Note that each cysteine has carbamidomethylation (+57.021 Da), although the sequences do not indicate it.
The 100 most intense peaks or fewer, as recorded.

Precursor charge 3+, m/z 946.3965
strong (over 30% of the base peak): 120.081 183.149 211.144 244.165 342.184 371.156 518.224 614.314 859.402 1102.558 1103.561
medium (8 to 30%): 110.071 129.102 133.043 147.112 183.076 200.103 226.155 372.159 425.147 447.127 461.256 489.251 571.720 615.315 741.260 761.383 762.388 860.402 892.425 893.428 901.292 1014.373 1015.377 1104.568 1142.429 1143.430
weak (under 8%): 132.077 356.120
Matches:
1. AQCDEHCIQGDNCFPIMFPTGDPK (90%)
Calculated monoisotopic mass: 2836.1713 Da; Precursor mass error: -1.3 ppm; Intensity explained: 87%; From protein: Lactoperoxidase (Lpo, A0ABK0KX43)
Identified fragments: 110.071 imm. H, 120.081 imm. F, 129.102 y1-H2O, 133.043 imm. C(cam), 147.112 y1, 183.076 b2-NH3, 183.149 internal-PI-CO, 200.103 b2, 211.144 internal-PI, 226.155 y2-H2O, 244.165 y2, 342.184 internal-PIM, 371.156 internal-PTGD, 372.159 internal-PTGD M+1, 447.127 internal-GDNC, 489.251 internal-FPIM, 571.720 b9²⁺, 614.314 y6, 615.315 y6 M+1, 741.260 b6, 761.383 y7, 762.388 y7 M+1, 892.425 y8, 893.428 y8 M+1, 901.292 b7, 1014.373 b8, 1015.377 b8 M+1, 1102.558 y10, 1103.561 y10 M+1, 1104.568 y10 M+2, 1142.429 b9, 1143.430 b9 M+1

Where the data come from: The sample under study is from Rattus norvegicus. The study defines the protein composition of scent marks deposited by female rats and compares it with voided urine and clitoral gland extracts to identify the tissue origin of scent proteins. Samples come from Brown Norway and Wistar Han laboratory females and from wild-caught females, and were analysed by label-free quantitative proteomics. Proteins were proteolysed with trypsin.